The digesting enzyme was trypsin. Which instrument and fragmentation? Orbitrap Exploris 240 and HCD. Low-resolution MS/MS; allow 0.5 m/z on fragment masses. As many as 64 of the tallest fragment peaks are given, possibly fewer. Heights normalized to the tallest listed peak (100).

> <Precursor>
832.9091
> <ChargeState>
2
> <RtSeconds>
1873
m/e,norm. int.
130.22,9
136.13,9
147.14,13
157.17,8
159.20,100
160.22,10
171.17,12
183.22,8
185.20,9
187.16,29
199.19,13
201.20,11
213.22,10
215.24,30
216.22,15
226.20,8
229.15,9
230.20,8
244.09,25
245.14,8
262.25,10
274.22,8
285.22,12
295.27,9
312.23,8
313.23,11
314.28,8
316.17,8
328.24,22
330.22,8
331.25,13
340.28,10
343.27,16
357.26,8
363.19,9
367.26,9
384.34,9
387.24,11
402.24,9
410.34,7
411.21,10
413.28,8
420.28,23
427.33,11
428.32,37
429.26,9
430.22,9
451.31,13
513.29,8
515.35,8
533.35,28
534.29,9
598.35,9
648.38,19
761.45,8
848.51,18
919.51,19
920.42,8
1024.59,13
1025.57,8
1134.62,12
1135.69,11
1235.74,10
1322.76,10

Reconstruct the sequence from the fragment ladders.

Since the precursor at m/z 832.9091 has charge 2+, its neutral mass is 1663.804 Da.

Stepping through the y ions from the C-terminus, beginning from water plus a proton (19.018):
y1 147.14: +128.12 = K/Q
y2 262.25: +115.11 = D
y3 363.19: +100.94 = T
y4 420.28: +57.09 = G
y5 533.35: +113.07 = L/I
y6 648.38: +115.03 = D
y7 761.45: +113.07 = L/I
y8 848.51: +87.06 = S
y9 919.51: +71.00 = A
y11 1134.62: +215.11 = a gap consistent with K/Q + S, or N + T
y12 1235.74: +101.12 = T
y13 1322.76: +87.02 = S
Gap from the last y ion to MH+: 342.05 = a gap consistent with R + W

b series read N-terminus first; origin at a proton (1.007):
b? 157.17: +156.16 = a gap consistent with R, or G + V
b? 343.27: +186.10 = W
b? 430.22: +86.95 = S

Together the steps give [156.16 Da]WST[215.11 Da]ASLDLGTD(K/Q), with each open stretch written as its mass. L = Leu or Ile.

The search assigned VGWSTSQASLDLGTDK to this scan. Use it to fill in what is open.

The gap of 156.16 is VG, calculated 156.090.
The gap of 215.11 is SQ, calculated 215.091.
Total: 1663.805 Da calculated, 1663.804 Da from the precursor.

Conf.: high
Interpreted peaks: 130.22 (y1-17); 147.14 (y1); 157.17 (b2); 159.20 (Imm-W); 262.25 (y2); 343.27 (b3); 363.19 (y3); 402.24 (a4 or y4-18); 413.28 (b4-17); 420.28 (y4); 430.22 (b4); 513.29 (b5-18); 533.35 (y5); 534.29 (y5 isotope); 648.38 (y6); 761.45 (y7); 848.51 (y8); 919.51 (y9); 920.42 (y9 isotope); 1134.62 (y11); 1135.69 (y11 isotope); 1235.74 (y12); 1322.76 (y13)